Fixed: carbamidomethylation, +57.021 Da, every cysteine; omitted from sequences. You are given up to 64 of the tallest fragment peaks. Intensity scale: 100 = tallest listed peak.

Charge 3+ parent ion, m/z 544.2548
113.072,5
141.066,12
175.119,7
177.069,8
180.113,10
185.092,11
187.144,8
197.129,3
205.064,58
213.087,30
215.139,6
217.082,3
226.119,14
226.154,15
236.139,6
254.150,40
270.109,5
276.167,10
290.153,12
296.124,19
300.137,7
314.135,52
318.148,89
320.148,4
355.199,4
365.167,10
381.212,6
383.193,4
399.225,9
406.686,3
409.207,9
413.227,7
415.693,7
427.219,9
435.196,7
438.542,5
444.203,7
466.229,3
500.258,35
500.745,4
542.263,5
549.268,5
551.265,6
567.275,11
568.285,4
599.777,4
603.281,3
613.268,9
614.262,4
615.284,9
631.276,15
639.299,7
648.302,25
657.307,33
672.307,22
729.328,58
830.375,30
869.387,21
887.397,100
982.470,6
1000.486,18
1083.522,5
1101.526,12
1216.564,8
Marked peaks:
b2-CH4SO+	141.066
y1+	175.119
a2+	177.069
PD-CO internal	185.092
TL-CO internal	187.144
TL-H2O internal	197.129
b2+	205.064
PD internal	213.087
TL internal	215.139
DT internal	217.082
b3-CH4SO+	254.150
y2+	276.167
a3+	290.153
PDT-H2O internal	296.124
b3-H2O+	300.137
PDT internal	314.135
b3+	318.148
y7++	365.167
GLPD internal	383.193
y8-H2O++	406.686
y3+	413.227
y8++	415.693
LPDT internal	427.219
y9-H2O++	435.196
y13+++	438.542
y9++	444.203
b5-CH4SO+	466.229
y4+	500.258
y10++	500.745
y11-H2O++	542.263
y11++	551.265
b6-CH4SO+	567.275
y12-H2O++	599.777
a6+	603.281
b6-H2O+	613.268
y5+	615.284
b6+	631.276
y13-H2O++	648.302
y13++	657.307
y6+	672.307
y7+	729.328
y8+	830.375
y9-H2O+	869.387
y9+	887.397
y10-H2O+	982.470
y10+	1000.486
y11-H2O+	1083.522
y11+	1101.526
y12+	1216.564
Match: M[Oxidation]GLPDTLGTGGDSHTR
P(correct): 99%
Other contenders: none close
PTMs: oxidation on M1; Share of listed intensity explained: 89%; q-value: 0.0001; Source protein: Aconitate hydratase B (acnB, P56418); Position in protein: 477-492; Protein's organism: Helicobacter pylori; Observed mass: 1629.743 Da

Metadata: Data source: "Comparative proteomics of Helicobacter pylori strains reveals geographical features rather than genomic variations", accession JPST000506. Conditions of this sample: organism: Helicobacter pylori. enzyme=trypsin.